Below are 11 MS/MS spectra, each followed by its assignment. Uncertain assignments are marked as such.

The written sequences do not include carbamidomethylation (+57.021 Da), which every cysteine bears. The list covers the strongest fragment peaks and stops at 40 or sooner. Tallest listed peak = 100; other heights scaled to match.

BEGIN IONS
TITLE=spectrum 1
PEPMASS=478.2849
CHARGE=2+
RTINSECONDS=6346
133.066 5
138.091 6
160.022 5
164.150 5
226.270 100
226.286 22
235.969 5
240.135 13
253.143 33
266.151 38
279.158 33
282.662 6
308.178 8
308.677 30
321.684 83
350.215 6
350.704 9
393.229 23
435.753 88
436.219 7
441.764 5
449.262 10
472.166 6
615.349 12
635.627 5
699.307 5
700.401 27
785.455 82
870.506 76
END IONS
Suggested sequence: no reliable match
Observed mass: 954.555 Da

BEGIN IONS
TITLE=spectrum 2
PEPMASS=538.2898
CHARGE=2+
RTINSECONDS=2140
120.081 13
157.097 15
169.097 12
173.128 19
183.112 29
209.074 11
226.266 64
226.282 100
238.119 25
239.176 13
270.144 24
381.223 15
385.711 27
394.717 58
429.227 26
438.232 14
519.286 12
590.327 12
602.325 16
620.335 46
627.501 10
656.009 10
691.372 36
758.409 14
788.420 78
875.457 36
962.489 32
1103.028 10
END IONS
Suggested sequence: unknown
Observed mass: 1074.565 Da

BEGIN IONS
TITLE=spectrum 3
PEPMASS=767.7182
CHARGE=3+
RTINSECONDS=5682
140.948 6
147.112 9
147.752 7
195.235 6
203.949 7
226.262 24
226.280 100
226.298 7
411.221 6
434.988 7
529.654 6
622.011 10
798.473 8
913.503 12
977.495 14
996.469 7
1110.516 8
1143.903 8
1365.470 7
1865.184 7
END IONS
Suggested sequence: no confident match
Observed mass: 2300.133 Da

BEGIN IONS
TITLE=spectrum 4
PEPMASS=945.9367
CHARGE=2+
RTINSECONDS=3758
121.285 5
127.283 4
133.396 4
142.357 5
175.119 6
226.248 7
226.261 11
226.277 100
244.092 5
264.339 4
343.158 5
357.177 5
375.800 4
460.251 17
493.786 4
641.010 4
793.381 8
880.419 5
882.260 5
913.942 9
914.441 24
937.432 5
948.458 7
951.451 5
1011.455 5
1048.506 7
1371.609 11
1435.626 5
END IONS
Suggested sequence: none found
Observed mass: 1889.859 Da

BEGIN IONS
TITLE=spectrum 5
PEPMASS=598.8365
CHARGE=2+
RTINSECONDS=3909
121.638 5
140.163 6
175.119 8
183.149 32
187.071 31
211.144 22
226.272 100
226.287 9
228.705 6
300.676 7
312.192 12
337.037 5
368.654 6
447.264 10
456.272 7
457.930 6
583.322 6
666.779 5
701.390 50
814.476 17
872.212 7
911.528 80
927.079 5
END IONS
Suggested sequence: no peptide assigned
Observed mass: 1195.658 Da

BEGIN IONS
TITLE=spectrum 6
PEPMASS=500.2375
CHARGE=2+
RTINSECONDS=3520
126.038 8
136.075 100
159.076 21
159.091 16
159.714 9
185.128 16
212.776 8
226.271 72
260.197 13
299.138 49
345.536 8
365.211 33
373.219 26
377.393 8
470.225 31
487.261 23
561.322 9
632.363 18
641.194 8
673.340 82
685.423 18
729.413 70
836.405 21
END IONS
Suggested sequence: YYWNPTR, 90%
Modifications: none; Theoretical neutral mass: 998.4610 Da; Observed mass: 998.460 Da; Residues the ladder does not order: P5-R7
Interpreted peaks: 136.075 is imm. Y | 159.091 is imm. W | 299.138 is a2 | 373.219 is y3 | 487.261 is y4 | 673.340 is y5 | 836.405 is y6

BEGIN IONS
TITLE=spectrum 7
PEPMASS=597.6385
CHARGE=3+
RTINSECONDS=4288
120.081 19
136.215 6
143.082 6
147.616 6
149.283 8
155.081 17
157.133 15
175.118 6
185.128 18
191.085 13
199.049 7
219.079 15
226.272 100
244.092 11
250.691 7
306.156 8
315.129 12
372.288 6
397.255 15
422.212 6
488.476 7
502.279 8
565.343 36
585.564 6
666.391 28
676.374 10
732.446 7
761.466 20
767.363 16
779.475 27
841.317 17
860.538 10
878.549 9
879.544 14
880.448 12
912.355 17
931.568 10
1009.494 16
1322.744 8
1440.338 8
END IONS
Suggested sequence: unknown
Observed mass: 1789.894 Da

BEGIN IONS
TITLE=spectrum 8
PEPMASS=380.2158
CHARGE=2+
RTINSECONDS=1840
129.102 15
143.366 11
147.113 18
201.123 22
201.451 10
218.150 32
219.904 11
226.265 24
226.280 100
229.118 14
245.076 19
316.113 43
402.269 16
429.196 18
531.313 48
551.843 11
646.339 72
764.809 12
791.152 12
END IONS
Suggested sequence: LDEALAK, 95%
Modifications: none; Theoretical neutral mass: 758.4174 Da; Observed mass: 758.417 Da; Residues the ladder does not order: none
Interpreted peaks: 129.102 is y1-H2O | 147.113 is y1 | 201.123 is a2 | 218.150 is y2 | 229.118 is b2 | 245.076 is DE internal | 316.113 is DEA internal | 402.269 is y4 | 429.196 is b4 | 531.313 is y5 | 646.339 is y6

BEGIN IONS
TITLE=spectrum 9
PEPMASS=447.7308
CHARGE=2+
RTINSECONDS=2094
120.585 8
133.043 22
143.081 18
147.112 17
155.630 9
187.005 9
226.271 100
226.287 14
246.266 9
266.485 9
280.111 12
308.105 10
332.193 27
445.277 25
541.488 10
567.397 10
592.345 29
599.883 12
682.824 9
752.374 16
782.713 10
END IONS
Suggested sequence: AACFIGQK, 95%
Modifications: only the fixed ones; Theoretical neutral mass: 893.4429 Da; Observed mass: 893.447 Da; Residues the ladder does not order: G6-Q7
Interpreted peaks: 133.043 is imm. C(cam) | 143.081 is b2 | 147.112 is y1 | 332.193 is y3 | 445.277 is y4 | 592.345 is y5 | 752.374 is y6

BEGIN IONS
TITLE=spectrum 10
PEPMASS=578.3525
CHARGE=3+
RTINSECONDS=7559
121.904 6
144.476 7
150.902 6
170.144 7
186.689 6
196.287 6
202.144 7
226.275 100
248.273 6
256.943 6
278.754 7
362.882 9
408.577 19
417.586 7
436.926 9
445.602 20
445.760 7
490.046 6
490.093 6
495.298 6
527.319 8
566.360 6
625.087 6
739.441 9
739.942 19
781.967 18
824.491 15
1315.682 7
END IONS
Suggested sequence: unidentified
Observed mass: 1732.036 Da

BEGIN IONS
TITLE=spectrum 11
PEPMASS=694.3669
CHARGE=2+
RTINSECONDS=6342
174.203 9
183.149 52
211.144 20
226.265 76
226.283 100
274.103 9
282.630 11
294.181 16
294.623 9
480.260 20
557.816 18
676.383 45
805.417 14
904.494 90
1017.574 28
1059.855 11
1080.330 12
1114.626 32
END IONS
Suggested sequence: none found
Observed mass: 1386.719 Da

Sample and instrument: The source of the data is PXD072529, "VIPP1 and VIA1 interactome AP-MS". Organisms in this study: Synechocystis sp. PCC 6803 and Chlamydomonas reinhardtii. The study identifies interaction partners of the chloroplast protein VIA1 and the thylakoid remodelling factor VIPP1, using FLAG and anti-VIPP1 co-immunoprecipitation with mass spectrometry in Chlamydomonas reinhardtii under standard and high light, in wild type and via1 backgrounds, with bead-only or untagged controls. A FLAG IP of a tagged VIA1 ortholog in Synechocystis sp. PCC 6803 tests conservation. Experimental condition: extract: co-immunoprecipitation eluate, in-gel trypsin digest. The peptides result from digestion with trypsin. Ions fragmented via HCD.